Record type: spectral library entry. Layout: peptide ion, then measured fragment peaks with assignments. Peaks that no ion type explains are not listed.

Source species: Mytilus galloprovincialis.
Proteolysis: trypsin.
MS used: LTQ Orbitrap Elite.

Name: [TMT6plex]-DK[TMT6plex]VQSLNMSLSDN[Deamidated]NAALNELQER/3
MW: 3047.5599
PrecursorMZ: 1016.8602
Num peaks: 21
175.119 12 y1+
230.170 16 intact tag
345.195 5 b1+
357.175 5 int LNE
432.217 5 y3+
545.300 8 y4+
788.385 6 y6+
901.465 11 y7+
929.576 18 b4+
972.505 14 y8+
1043.542 25 y9+
1101.694 8 a6+
1129.684 8 b6+
1157.584 100 y10+
1243.740 12 b7+
1255.585 12 y11-NH3+
1272.615 51 y11+
1387.638 26 y12+
1474.678 29 y13+
1674.775 14 y15+
1758.917 9 b12-H2O+
Estimated confidence: highly likely, 95%
Runners-up: [TMT6plex]-DK[TMT6plex]VQSLNMSLSDNN[Deamidated]AALNELQER (less likely, 5%)

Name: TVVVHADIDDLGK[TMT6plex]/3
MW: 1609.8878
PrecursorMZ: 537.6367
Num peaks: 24
110.071 27 Imm-H
173.128 60 a2+
181.108 4 int HA-CO
201.123 22 b2+
209.103 8 int HA
229.118 3 int DI
230.170 11 intact tag
237.135 4 int VH
300.192 13 b3+
308.172 5 int VHA
324.130 9 int HAD
336.203 10 int VVH
376.275 17 y1+
407.241 4 int VVHA
433.297 100 y2+
493.771 2 y7-H2O++
546.380 13 y3+
607.357 6 b6+
661.405 7 y4+
722.382 8 b7+
776.436 8 y5+
889.524 5 y6+
1065.518 9 b10+
1075.579 9 y8+
Estimated confidence: almost certain, 99%

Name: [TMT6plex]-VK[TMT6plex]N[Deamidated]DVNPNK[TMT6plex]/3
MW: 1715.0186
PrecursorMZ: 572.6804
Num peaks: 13
230.170 100 intact tag
329.240 8 b1+
376.276 30 y1+
473.290 9 y2-NH3+
490.318 10 y2+
587.371 63 y3+
701.418 19 y4+
800.480 13 y5+
801.530 6 b3+
915.512 39 y6+
916.545 13 b4+
1030.536 9 y7+
1129.659 18 b6+
Estimated confidence: almost certain, 99%